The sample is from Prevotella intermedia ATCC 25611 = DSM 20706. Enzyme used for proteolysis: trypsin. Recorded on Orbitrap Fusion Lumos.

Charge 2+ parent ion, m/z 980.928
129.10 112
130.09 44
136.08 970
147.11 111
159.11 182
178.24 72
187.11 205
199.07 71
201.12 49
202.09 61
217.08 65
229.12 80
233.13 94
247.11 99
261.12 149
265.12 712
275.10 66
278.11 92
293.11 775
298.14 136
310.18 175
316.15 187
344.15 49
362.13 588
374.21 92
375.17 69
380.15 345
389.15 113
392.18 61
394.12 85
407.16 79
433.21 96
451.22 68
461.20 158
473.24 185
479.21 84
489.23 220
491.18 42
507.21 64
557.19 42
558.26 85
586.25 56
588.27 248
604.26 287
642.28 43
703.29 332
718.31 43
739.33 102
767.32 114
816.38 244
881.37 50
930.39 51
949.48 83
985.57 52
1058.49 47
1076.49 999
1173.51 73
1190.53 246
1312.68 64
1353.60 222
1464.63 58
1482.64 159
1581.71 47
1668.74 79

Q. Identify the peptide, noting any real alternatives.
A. YESVEYNPYLDDYYK (prob. 0.99)

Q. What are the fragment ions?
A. y8 (1076.49) | Y immonium (136.08) | b2 (293.11) | a2 (265.12) | b3-H2O (362.13) | b3 (380.15) | y5 (703.29) | int PYLDD (604.26) | y4 (588.27) | y9 (1190.53) | y6 (816.38) | y10 (1353.60) | int PYLD (489.23) | int SV (187.11) | int ESV (316.15) | y3 (473.24) | int SV-CO (159.11) | y2 (310.18) | y11 (1482.64) | b4-H2O (461.20) | int PY (261.12) | int ESV-H2O (298.14) | int PYLDDY (767.32) | int EYN-H2O (389.15) | y1-H2O (129.10) | y1 (147.11) | int PY-CO (233.13) | int YN (278.11) | int PYL (374.21) | int DDY (394.12) | b4 (479.21) | int VE (229.12) | int EYN (407.16) | y13 (1668.74) | y9-NH3 (1173.51) | int ES-H2O (199.07) | int YNP (375.17) | a4 (451.22) | b2-H2O (275.10) | int ES (217.08) | int YLDD (507.21) | int VEY (392.18) | y11-H2O (1464.63) | int VE-CO (201.12) | int LDD (344.15) | y8-H2O (1058.49) | y12 (1581.71) | y1-NH3 (130.09) | int DDYY (557.19)

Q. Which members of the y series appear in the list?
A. y1, y2, y3, y4, y5, y6, y8, y9, y10, y11, y12 and y13.

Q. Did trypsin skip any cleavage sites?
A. It has none.

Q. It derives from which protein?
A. Deoxynucleoside kinase (CTM46_10865, A0A2D3LNC2), residues 30 to 44; it is shared, with other genes numbering 2.

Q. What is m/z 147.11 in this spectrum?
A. The peak at m/z 147.11 is assigned to y1, which represents the last residue (K), charge 1+.